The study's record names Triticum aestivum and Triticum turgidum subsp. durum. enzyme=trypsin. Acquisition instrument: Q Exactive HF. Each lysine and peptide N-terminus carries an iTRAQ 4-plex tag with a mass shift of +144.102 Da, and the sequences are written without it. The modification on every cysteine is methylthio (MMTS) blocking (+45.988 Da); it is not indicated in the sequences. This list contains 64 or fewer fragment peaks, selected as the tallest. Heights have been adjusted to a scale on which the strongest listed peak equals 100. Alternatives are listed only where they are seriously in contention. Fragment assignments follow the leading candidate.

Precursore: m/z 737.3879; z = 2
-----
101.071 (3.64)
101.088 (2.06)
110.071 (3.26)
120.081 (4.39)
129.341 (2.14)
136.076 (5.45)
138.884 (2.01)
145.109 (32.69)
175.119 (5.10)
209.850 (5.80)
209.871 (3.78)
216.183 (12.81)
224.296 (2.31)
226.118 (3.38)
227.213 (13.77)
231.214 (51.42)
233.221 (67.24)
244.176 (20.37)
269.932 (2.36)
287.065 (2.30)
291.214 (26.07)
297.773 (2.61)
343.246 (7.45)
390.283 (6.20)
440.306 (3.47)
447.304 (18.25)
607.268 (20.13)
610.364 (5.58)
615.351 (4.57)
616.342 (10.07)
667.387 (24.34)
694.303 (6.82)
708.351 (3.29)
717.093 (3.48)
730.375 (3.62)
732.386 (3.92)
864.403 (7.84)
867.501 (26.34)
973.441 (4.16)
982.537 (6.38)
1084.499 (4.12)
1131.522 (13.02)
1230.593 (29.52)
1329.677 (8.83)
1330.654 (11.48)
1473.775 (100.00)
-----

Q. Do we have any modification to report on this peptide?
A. No, none to report.

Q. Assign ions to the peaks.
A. 291.214 (y1) | 390.283 (y2) | 447.304 (y3) | 610.364 (y4) | 667.387 (y5) | 867.501 (y7) | 982.537 (y8) | 1131.522 (y9) | 1230.593 (y10) | 244.176 (b1) | 343.246 (b2) | 607.268 (b4) | 694.303 (b5) | 864.403 (b7) | 1084.499 (b9) | 216.183 (a1) | 136.076 (imm(Y)) | 145.109 (cleaved tag)

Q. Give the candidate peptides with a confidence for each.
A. {"VVCDSLGYGVK": "secure"}

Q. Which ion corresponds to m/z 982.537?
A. Ion y8 is the peak at m/z 982.537: the last 8 residues (DSLGYGVK), charge 1+.

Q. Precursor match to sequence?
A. With a calculated m/z of 737.3878, the error comes to +0.1 ppm.

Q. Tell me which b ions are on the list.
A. b1, b2, b4, b5, b7 and b9.

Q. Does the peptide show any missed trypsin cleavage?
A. None present.